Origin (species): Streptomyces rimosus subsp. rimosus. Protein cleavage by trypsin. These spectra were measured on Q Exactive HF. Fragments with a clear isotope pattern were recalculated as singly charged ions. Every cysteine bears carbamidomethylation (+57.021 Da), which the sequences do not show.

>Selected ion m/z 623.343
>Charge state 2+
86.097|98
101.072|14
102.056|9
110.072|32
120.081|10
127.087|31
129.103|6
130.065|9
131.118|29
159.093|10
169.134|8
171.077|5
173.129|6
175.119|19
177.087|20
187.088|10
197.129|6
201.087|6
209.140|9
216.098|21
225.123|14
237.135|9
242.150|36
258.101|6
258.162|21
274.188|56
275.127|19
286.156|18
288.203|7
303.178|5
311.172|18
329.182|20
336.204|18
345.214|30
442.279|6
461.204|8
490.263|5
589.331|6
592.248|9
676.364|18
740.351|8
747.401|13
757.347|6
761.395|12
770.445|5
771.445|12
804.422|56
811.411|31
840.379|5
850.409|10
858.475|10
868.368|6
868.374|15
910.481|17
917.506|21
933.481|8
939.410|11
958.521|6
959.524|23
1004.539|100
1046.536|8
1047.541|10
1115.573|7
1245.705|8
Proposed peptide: IQSLGASVTDVR [confident, 99%]
Monoisotopic mass: 1244.6725 Da
Share of listed intensity explained: 48%
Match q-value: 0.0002
Protein's organism: Streptomyces rimosus
Peaks accounted for: 175.119: y1+ +R, 274.188: y2+ +V, 490.263: y4+ +TD, 589.331: y5+ +V, 676.364: y6+ +S, 747.401: y7+ +A, 804.422: y8+ +G, 917.506: y9+ +L, 1004.539: y10+ +S, 242.150: b2+ +IQ, 329.182: b3+ +S, 1115.573: y11-NH3+, 225.123: b2-NH3+, 311.172: b3-H2O+, 216.098: int. QS, 86.097: imm. L/I, 101.072: imm. Q